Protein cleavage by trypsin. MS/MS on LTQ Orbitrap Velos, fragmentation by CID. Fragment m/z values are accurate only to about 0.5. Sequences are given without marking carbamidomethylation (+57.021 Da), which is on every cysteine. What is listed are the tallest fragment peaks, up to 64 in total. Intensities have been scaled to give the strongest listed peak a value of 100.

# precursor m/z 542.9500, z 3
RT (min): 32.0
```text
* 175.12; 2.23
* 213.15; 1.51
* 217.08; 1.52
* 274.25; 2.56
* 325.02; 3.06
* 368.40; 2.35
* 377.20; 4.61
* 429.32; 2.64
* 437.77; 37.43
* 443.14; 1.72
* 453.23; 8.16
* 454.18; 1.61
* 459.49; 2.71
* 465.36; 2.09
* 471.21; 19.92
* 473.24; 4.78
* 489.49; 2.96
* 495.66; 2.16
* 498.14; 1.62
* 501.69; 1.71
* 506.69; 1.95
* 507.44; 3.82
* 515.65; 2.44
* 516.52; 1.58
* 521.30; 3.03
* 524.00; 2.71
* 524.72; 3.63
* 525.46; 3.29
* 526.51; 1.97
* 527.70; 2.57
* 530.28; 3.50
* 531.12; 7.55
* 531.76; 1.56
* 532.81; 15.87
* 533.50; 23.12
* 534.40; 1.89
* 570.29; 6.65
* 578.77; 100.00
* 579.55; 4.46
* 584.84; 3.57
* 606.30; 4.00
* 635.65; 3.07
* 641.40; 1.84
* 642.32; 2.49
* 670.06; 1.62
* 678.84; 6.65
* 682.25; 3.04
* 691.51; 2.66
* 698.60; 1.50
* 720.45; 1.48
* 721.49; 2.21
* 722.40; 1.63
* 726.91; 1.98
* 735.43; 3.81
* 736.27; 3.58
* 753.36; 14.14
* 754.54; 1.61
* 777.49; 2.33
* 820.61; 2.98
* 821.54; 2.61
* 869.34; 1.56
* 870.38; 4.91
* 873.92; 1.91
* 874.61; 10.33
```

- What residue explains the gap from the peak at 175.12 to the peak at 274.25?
  The difference is 99.13, which corresponds to valine (V), residue mass 99.07.

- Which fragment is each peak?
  {"175.12": "y1 +R", "274.25": "y2 +V", "606.30": "y5 +FNA", "777.49": "y7 +GN", "874.61": "y8 +P", "437.77": "y8^2", "473.24": "y9^2 +A", "530.28": "y10^2 +N", "578.77": "y11^2 +P", "678.84": "y13^2 +SL", "471.21": "b5", "682.25": "b7 +PN", "753.36": "b8 +A", "377.20": "b8^2", "584.84": "b12^2", "453.23": "b5-H2O", "454.18": "b5-H2O isotope", "754.54": "b8 isotope"}

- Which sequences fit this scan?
  AAQSLPNAPGNFNAVR
Estimated probability: 99%